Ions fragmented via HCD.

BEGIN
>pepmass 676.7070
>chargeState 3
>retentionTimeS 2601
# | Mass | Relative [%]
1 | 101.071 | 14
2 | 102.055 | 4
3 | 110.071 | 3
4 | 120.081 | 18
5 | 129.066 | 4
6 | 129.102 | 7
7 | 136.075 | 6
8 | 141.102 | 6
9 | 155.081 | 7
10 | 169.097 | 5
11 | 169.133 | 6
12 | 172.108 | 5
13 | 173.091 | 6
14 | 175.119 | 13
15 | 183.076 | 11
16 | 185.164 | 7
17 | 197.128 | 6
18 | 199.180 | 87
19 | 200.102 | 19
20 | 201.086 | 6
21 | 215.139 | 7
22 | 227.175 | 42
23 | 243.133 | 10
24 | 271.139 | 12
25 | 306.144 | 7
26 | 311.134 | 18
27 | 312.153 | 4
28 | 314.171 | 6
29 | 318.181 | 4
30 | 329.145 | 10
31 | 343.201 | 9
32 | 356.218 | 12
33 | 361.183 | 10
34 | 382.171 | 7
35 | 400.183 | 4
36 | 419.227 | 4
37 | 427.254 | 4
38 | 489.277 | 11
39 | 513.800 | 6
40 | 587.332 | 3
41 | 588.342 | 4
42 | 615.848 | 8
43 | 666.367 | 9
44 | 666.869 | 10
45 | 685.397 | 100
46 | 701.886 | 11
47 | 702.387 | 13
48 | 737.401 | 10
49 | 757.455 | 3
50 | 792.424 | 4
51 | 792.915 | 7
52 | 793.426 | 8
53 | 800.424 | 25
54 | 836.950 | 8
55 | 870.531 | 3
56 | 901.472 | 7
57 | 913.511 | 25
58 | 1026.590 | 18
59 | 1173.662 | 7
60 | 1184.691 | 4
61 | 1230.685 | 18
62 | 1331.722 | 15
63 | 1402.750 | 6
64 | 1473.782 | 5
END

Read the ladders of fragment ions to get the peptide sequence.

The 3+ precursor at m/z 676.7070 corresponds to a neutral mass of 2027.099 Da.

y ladder, read from the C-terminal end, beginning with water plus a proton (19.018):
y1 175.119: +156.101 = R
y 361.183: +186.064 = possibly W, or A + D, or E + G
y 489.277: +128.094 = K
y 588.342: +99.065 = V
y 685.397: +97.055 = P
y 800.424: +115.027 = D
y 913.511: +113.087 = L/I
y 1026.590: +113.079 = L/I
y 1173.662: +147.072 = F
y 1230.685: +57.023 = G
y 1331.722: +101.037 = T
y 1402.750: +71.028 = A
y 1473.782: +71.032 = A
Final y -> MH+: 554.32 = a gap (residues unknown)

Series: b; read from: N-terminus; start: a proton (1.007):
b2 227.175: +226.168 = possibly L/I + L/I
b3 356.218: +129.043 = E
b4 427.254: +71.036 = A

Given the precursor mass, the b ion at 427.254 and the y ion at 1473.782 break bonds that are 128.08 apart: Q

Sequence with mass gaps: [gap 226.168]EAQAATGFLLDPVK[gap 186.064]R. L = Leu or Ile.

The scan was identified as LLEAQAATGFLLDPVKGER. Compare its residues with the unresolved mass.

- LL: calculated 226.168, observed 226.168
- GE: calculated 186.064, observed 186.064
Peptide mass: 2027.105 Da (calculated).

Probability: 99%
Peak annotations: 101.071 is imm Q; 102.055 is imm E; 120.081 is imm F; 155.081 is internal-AT-H2O; 169.133 is internal-PV-CO; 172.108 is internal-AQ-CO; 173.091 is internal-AT; 175.119 is y1; 183.076 is internal-EA-H2O; 197.128 is internal-PV; 199.180 is a2; 200.102 is internal-AQ; 201.086 is internal-EA; 215.139 is internal-LE-CO; 227.175 is b2; 243.133 is internal-LE; 271.139 is internal-AQA; 306.144 is internal-TGF; 311.134 is internal-EAQ-H2O; 312.153 is internal-DPV; 314.171 is internal-LEA; 318.181 is internal-GFL; 329.145 is internal-EAQ; 343.201 is y6++; 356.218 is b3; 361.183 is y3; 400.183 is internal-EAQA; 419.227 is internal-TGFL; 427.254 is b4; 489.277 is y4; 513.800 is y9++; 587.332 is y10++; 588.342 is y5; 615.848 is y11++; 666.367 is y12++; 666.869 is y12++ M+1; 685.397 is y6; 701.886 is y13++; 702.387 is y13++ M+1; 737.401 is y14++; 792.424 is y15-H2O++; 792.915 is y15-NH3++; 800.424 is y7; 836.950 is y16++; 901.472 is y17++; 913.511 is y8; 1026.590 is y9; 1173.662 is y10; 1230.685 is y11; 1331.722 is y12; 1402.750 is y13; 1473.782 is y14